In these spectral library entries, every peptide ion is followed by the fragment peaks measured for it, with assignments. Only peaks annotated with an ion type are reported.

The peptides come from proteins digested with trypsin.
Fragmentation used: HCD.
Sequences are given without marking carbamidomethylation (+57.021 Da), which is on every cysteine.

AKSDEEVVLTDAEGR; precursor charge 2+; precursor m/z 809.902
200.140|18.2 b2;287.173|17.8 b3;660.276|20.2 b6;761.371|30.6 y7;860.448|76.4 y8
959.514|32.1 y9;1088.543|19.8 y10;1217.616|26.2 y11;1419.657|100.0 y13
Confidence: 99%